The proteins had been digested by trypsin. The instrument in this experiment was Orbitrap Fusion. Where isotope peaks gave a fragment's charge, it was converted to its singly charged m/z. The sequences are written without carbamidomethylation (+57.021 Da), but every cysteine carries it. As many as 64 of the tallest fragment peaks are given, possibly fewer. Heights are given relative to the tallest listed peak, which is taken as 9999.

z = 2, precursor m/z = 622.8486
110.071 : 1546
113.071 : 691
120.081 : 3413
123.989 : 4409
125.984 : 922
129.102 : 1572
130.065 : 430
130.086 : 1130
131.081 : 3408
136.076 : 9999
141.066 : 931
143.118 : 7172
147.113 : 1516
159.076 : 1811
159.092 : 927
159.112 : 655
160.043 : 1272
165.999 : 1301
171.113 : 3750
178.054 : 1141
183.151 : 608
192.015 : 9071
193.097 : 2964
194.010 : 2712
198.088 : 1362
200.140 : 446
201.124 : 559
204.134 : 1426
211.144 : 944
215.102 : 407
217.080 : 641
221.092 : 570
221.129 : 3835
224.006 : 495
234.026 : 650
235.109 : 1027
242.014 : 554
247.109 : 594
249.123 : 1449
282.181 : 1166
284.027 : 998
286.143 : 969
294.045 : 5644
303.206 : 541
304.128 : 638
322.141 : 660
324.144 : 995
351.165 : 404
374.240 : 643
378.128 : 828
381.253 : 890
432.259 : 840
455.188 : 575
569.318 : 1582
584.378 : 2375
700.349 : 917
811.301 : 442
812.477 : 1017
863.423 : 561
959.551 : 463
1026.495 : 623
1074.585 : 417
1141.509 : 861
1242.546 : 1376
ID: AVDFDLPLAVGK
ID confidence: confident
Precursor error: +1.1 ppm | Intensity explained: 27% | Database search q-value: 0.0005
Assignments: [(120.081, "immonium F"), (129.102, "y1-H2O"), (130.086, "y1-NH3"), (143.118, "a2"), (147.113, "y1"), (171.113, "b2"), (204.134, "y2"), (282.181, "int(PLA)"), (286.143, "b3"), (303.206, "y3"), (374.240, "y4"), (378.128, "int(DFD)"), (381.253, "int(PLAV)"), (584.378, "y6"), (959.551, "y9"), (1074.585, "y10")]